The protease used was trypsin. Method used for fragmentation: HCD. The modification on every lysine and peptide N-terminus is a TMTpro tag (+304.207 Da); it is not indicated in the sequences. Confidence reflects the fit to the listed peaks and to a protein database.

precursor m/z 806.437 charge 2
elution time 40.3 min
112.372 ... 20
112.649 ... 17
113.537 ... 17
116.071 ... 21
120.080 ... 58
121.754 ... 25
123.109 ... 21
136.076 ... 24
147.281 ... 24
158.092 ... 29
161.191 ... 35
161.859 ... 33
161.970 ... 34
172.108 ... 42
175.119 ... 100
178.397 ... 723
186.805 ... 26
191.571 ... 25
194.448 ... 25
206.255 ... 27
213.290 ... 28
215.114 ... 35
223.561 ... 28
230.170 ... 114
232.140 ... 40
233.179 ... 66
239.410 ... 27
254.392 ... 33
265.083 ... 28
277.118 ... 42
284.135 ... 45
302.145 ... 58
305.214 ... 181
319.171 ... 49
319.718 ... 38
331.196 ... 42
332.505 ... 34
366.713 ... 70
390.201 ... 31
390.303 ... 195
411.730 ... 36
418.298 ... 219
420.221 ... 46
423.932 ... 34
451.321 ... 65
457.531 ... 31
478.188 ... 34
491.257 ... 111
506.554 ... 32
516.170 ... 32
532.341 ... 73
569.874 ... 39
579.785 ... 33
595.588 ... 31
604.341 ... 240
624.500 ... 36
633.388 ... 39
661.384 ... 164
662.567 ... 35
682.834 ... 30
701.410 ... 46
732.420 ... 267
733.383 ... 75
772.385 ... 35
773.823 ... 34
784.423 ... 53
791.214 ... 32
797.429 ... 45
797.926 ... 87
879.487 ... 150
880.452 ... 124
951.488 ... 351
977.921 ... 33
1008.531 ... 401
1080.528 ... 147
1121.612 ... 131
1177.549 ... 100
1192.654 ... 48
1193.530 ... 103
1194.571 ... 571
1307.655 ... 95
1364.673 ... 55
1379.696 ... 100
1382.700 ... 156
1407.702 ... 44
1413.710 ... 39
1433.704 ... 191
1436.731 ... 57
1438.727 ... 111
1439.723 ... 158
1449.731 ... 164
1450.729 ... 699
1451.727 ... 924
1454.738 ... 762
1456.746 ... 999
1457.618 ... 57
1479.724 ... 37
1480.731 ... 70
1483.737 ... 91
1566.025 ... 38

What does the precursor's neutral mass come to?
(m/z − 1.00728) × 2 = 1610.859 Da.

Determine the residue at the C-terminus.
Arginine (R)

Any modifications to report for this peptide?
Negative.

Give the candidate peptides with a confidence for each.
INEAFEIATSGR
Assignment confidence: firm

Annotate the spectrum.
120.080 → immonium F
158.092 → y(1)-NH3
175.119 → y(1)
215.114 → y(2)-NH3
232.140 → y(2)
302.145 → y(3)-NH3
305.214 → tag ion
319.171 → y(3)
390.201 → internal FEI
390.303 → a(1)
418.298 → b(1)
420.221 → y(4)
491.257 → y(5)
532.341 → b(2)
604.341 → y(6)
633.388 → a(3)
661.384 → b(3)
732.420 → b(4)
733.383 → y(7)
797.429 → prec-H2O^2+
797.926 → prec-NH3^2+
879.487 → b(5)
880.452 → y(8)
951.488 → y(9)
1008.531 → b(6)
1080.528 → y(10)
1121.612 → b(7)
1177.549 → y(11)-NH3
1192.654 → b(8)
1194.571 → y(11)

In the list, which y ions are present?
y1, y2, y3, y4, y5, y6, y7, y8, y9, y10 and y11.

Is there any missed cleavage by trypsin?
Zero missed sites.

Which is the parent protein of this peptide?
Acetolactate synthase catalytic subunit, mitochondrial (ILV2, P07342), residues 230 to 241.